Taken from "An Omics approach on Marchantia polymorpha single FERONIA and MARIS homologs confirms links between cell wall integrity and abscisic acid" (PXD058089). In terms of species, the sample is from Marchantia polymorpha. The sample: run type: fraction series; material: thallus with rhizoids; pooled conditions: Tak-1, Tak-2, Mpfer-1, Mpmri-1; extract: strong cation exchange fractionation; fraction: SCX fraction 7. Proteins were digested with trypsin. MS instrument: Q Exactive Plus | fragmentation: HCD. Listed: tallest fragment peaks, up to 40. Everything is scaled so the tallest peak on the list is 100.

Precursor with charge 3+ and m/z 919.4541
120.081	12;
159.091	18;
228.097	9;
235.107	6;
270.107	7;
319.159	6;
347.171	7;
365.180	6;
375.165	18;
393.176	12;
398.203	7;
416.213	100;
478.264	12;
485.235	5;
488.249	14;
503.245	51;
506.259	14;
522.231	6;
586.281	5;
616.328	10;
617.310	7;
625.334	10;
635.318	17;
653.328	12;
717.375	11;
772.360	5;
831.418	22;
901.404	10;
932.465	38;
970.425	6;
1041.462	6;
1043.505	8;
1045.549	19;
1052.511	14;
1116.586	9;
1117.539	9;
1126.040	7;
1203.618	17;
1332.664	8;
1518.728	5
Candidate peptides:
* GTSFIFPTTGTGAWESALTNTLSPGDK (99%)
Calculated monoisotopic mass: 2755.3341 Da | Matched intensity: 91% | Backbone bonds with an ion: 15 of 26 | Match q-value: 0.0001 | Precursor neutral mass: 2755.340 Da | Residues whose order the peaks leave open: G1-F4, P7-A13, G25-K27
Fragment matches:
- 416.21: y4+
- 503.25: y5+
- 932.47: y9+
- 831.42: y8+
- 1045.55: y10+
- 375.17: b4-H2O+
- 159.09: imm. W
- 1203.62: y12+
- 635.32: b6-H2O+
- 1052.51: y21++
- 488.25: b5-H2O+
- 506.26: b5+
- 120.08: imm. F
- 393.18: b4+
- 653.33: b6+
- 478.26: a5+
- 717.38: y7+
- 616.33: y6+
- 625.33: a6+
- 1116.59: y11+
- 1117.54: y22-NH3++
- 228.10: b3-H2O+
- 1332.66: y13+
- 1043.51: y21-H2O++
- 1126.04: y22++
- 270.11: int PGD
- 398.20: y4-H2O+
- 235.11: int SF
- 365.18: a4+
- 319.16: y3+
- 1518.73: y14+
- 485.24: y5-H2O+